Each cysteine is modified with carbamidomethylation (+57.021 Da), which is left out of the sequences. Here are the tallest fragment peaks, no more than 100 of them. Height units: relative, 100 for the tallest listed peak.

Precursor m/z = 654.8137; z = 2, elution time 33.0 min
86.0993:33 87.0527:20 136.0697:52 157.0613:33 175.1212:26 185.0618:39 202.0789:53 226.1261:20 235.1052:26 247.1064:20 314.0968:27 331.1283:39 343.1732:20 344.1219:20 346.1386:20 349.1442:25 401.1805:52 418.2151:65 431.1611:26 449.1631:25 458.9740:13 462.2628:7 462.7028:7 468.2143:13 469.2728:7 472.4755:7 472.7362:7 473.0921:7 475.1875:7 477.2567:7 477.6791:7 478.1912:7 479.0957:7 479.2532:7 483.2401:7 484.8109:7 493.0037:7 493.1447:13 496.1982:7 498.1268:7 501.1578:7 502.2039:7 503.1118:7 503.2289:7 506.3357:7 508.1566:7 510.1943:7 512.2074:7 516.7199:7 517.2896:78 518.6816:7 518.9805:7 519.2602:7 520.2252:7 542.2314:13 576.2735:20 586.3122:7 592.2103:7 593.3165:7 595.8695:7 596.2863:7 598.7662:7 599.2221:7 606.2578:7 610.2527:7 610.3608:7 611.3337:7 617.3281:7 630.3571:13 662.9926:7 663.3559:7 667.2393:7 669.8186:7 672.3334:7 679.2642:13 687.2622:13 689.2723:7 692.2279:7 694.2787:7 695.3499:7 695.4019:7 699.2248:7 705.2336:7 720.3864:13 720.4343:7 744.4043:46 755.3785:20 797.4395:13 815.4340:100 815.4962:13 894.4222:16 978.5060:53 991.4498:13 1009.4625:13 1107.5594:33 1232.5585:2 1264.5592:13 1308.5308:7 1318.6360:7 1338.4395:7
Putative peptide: SNEYANLVGGER
Certainty: 0.99
Elemental formula: C54H85N17O21
Theoretical neutral mass: 1307.6106 Da
Precursor error: +1.7 ppm
Share of listed intensity explained: 47%
Bond coverage: 8 of 11
Neutral mass: 1307.613 Da
Order not fixed by the main ion series: S1-N2, G9-E11
Fragment annotation:
175.1212 y1
418.2151 y4
517.2896 y5
630.3571 y6
744.4043 y7
815.4340 y8
978.5060 y9
1107.5594 y10
202.0789 b2
331.1283 b3
679.2642 b6
343.1732 y3-H2O
401.1805 y4-NH3
797.4395 y8-H2O
185.0618 b2-NH3
314.0968 b3-NH3
235.1052 internal YA
478.1912 internal NEYA
86.0993 imm(L/I)

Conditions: Protease: trypsin.